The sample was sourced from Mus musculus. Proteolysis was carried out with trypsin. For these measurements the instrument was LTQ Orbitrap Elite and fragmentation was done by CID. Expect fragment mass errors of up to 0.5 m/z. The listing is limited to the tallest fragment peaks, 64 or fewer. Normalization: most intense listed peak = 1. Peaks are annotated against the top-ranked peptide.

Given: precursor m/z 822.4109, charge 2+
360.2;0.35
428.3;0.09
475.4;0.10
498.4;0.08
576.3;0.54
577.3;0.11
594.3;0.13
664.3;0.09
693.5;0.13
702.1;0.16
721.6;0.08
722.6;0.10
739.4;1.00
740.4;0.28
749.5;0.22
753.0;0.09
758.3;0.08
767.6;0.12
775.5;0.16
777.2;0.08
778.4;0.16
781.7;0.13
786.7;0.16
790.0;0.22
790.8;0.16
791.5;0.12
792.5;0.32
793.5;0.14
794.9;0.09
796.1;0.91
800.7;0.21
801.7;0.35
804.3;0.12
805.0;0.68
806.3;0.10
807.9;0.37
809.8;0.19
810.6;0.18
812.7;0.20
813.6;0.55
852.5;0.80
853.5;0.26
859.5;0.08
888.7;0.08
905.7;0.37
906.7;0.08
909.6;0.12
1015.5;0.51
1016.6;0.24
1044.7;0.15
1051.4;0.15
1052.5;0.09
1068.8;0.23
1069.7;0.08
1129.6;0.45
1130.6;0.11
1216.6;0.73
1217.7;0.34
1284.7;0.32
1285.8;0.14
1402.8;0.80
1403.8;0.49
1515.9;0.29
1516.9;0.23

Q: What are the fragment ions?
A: y3 = 360.2, y4 = 475.4, y5 = 576.3, y6 = 739.4, y7 = 852.5, y8 = 1015.5, y9 = 1129.6, y10 = 1216.6, y11 = 1402.8, y11^2 = 702.1, y12 = 1515.9, b3 = 428.3, b6 = 792.5, b7 = 905.7, b8 = 1068.8, b10 = 1284.7, y6-H2O = 721.6, b4-NH3 = 498.4, b6-NH3 = 775.5, b7-NH3 = 888.7, prec-H2O^2 = 813.6, y5 iso1 = 577.3, y6 iso1 = 740.4, b6 iso1 = 793.5, y7 iso1 = 853.5, b7 iso1 = 906.7, y8 iso1 = 1016.6, b8 iso1 = 1069.7, y9 iso1 = 1130.6, y10 iso1 = 1217.7, b10 iso1 = 1285.8, y11 iso1 = 1403.8, y12 iso1 = 1516.9

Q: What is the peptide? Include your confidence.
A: KLWSNYLYTDNAR
Confidence: 99%

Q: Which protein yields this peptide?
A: Nebulin (Neb, A0A571BF58), residues 5843 to 5855.

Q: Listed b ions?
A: b3, b6, b7, b8 and b10.

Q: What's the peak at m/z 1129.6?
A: Peak at m/z 1129.6, assigned y9: the last 9 residues (NYLYTDNAR), charge 1+.